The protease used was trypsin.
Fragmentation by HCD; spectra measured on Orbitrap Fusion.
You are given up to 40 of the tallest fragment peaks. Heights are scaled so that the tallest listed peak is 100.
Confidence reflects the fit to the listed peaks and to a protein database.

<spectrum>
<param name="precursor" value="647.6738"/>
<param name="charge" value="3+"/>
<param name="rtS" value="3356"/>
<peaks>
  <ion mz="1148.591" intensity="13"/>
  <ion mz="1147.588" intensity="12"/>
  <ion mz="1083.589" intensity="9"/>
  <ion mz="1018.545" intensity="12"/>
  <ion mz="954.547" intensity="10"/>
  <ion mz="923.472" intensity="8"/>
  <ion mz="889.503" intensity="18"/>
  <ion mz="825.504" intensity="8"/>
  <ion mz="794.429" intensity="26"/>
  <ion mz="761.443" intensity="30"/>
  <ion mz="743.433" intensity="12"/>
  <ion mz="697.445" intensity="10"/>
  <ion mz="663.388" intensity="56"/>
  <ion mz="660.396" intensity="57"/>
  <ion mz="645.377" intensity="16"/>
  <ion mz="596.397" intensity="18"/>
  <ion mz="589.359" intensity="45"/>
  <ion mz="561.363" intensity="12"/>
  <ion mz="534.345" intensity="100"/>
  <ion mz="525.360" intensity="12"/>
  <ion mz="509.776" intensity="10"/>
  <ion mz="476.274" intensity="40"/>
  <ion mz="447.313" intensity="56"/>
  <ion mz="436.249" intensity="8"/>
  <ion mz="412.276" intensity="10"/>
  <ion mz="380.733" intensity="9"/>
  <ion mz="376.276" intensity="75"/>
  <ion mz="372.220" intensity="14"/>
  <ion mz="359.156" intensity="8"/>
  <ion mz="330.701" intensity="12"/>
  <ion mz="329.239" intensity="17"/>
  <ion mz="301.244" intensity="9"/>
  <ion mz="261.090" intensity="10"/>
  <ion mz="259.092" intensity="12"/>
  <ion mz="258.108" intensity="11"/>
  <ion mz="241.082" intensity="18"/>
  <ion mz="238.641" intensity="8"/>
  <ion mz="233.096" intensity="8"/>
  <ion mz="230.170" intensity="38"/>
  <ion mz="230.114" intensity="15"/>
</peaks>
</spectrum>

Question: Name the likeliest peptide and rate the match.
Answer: [TMT6plex]-VM[Oxidation]IATQEEMESAK[TMT6plex]
Probability correct: 99%

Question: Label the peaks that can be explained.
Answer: 230.11 (int(TQ)) | 230.17 (intact tag) | 233.10 (int(EM-CO)) | 241.08 (int(EE-H2O)) | 258.11 (int(QE)) | 259.09 (int(EE)) | 261.09 (int(EM)) | 301.24 (a1) | 329.24 (b1) | 359.16 (int(TQE)) | 376.28 (y1) | 412.28 (b2-CH4SO) | 447.31 (y2) | 476.27 (b2) | 525.36 (b3-CH4SO) | 534.35 (y3) | 561.36 (a3) | 589.36 (b3) | 596.40 (b4-CH4SO) | 645.38 (y4-H2O) | 660.40 (b4) | 663.39 (y4) | 697.45 (b5-CH4SO) | 743.43 (b5-H2O) | 761.44 (b5) | 794.43 (y5) | 825.50 (b6-CH4SO) | 889.50 (b6) | 923.47 (y6) | 954.55 (b7-CH4SO) | 1018.55 (b7) | 1083.59 (b8-CH4SO) | 1147.59 (b8) | 1148.59 (b8 iso1)

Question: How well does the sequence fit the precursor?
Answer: Error in ppm: -0.2 (calculated m/z 647.6740).

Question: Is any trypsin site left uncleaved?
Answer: Count: 0.

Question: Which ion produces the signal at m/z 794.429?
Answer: The signal at m/z 794.429 is annotated y5: the last 5 residues (MESAK), charge 1+.